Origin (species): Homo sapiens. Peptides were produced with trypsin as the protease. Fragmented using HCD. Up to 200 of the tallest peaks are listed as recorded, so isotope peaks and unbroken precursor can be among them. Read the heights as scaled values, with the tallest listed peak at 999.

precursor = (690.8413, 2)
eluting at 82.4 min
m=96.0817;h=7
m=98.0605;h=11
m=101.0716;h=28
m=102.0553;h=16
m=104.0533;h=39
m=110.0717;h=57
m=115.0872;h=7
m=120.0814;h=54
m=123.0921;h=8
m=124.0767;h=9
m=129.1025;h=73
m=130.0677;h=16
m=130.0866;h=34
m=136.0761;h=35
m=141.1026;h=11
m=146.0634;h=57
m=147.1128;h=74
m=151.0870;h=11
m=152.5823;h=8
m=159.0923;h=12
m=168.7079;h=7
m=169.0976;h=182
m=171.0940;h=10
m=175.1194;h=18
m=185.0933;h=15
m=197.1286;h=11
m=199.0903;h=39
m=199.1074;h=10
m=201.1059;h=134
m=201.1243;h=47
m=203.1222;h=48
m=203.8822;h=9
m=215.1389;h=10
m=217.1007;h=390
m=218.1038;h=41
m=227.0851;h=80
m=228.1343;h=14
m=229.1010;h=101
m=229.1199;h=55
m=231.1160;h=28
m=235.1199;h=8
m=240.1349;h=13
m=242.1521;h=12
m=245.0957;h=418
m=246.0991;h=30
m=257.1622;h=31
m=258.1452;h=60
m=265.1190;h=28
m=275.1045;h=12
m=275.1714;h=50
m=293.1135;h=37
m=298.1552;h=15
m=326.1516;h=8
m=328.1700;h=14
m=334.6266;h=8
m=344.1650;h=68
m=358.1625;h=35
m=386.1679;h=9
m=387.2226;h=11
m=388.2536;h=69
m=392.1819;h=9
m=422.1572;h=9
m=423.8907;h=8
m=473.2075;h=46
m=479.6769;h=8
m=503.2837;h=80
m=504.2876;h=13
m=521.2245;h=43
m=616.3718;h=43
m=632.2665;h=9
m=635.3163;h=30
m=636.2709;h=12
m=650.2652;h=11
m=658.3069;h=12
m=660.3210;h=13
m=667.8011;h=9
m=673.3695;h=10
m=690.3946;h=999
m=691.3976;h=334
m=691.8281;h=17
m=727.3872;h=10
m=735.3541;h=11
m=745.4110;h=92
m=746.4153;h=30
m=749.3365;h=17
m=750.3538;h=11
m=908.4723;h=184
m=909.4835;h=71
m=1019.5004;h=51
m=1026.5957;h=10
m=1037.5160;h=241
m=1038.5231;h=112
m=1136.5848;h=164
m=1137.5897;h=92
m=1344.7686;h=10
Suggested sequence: [+42.0106]-AMVEYEIDLQK
How sure: almost certain, 99%
Modifications: acetylation on the N-terminus
Share of listed intensity explained: 56%
Bond coverage: 9 of 10
From protein: Poly [ADP-ribose] polymerase 1 (PARP1, P09874)
Residues the ladder does not order: A1-M2
Peak identities:
| m/z | ion |
|---|---|
| 101.0716 | Q immonium |
| 102.0553 | E immonium |
| 104.0533 | M immonium |
| 129.1025 | y1-H2O |
| 130.0866 | y1-NH3 |
| 136.0761 | Y immonium |
| 147.1128 | y1 |
| 201.1243 | int(VE-CO) |
| 203.1222 | int(MV-CO) |
| 217.1007 | a2 |
| 218.1038 | a2 isotope |
| 227.0851 | b2-H2O |
| 229.1199 | int(VE) |
| 231.1160 | int(MV) |
| 242.1521 | int(LQ) |
| 245.0957 | b2 |
| 246.0991 | b2 isotope |
| 257.1622 | y2-H2O |
| 258.1452 | y2-NH3 |
| 265.1190 | int(EY-CO) |
| 275.1045 | int(EY-H2O) |
| 275.1714 | y2 |
| 293.1135 | int(EY) |
| 326.1516 | b3-H2O |
| 344.1650 | b3 |
| 358.1625 | int(EID) |
| 388.2536 | y3 |
| 392.1819 | int(VEY) |
| 422.1572 | int(EYE) |
| 473.2075 | b4 |
| 503.2837 | y4 |
| 504.2876 | y4 isotope |
| 521.2245 | int(VEYE) |
| 616.3718 | y5 |
| 636.2709 | b5 |
| 745.4110 | y6 |
| 746.4153 | y6 isotope |
| 908.4723 | y7 |
| 909.4835 | y7 isotope |
| 1019.5004 | y8-H2O |
| 1037.5160 | y8 |
| 1038.5231 | y8 isotope |
| 1136.5848 | y9 |
| 1137.5897 | y9 isotope |